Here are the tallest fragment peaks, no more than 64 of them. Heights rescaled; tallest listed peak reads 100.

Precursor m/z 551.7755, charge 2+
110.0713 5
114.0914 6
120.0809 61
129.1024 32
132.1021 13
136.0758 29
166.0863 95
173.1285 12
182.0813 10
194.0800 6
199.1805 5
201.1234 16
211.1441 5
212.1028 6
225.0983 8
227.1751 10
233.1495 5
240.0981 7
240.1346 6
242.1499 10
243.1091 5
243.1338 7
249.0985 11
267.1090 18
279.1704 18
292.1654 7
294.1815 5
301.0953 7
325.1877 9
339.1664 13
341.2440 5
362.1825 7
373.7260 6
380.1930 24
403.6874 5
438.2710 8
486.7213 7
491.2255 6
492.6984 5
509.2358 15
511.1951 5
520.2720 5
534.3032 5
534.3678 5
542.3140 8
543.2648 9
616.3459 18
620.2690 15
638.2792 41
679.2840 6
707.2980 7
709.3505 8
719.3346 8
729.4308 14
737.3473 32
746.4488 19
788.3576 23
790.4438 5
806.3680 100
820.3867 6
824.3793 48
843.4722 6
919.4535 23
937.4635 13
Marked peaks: 166.09 is y1 +F; 279.17 is y2 +L; 267.11 is b2 +EH; 380.19 is b3 +I; 509.24 is b4 +E; 638.28 is b5 +E; 737.35 is b6 +V; 824.38 is b7 +S; 937.46 is b8 +L; 249.10 is b2-18; 362.18 is b3-18; 491.23 is b4-18; 620.27 is b5-18; 719.33 is b6-18; 806.37 is b7-18; 403.69 is b7-18^2; 919.45 is b8-18; 709.35 is a6; 543.26 is precursor-17^2; 173.13 is internal SL-28; 201.12 is internal SL; 243.13 is internal IE; 110.07 is imm H; 120.08 is imm F
Suggested sequence: EHIEEVSLF
Est. probability: 99%
Other possibilities: n/a
Molecular formula: C50H75N11O17
Error: +2.0 ppm
Matched intensity: 62%
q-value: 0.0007
Protein match: Centrosomal protein of 135 kDa (CEP135, Q66GS9)
Taxon: Homo sapiens
Residues the ladder does not order: E1-H2

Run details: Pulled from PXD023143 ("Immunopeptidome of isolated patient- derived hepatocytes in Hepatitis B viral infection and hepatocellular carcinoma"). Sample: Homo sapiens. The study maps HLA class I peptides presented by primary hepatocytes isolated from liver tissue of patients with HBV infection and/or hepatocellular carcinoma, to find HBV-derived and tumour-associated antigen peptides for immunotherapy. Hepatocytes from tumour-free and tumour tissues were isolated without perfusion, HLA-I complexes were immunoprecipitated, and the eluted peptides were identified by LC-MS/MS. Sample details: extract: HLA-I bound peptides (immunoprecipitation). The spectra come from peptides that were not subjected to protease digestion. Instrument and fragmentation method: Orbitrap Fusion Lumos, HCD.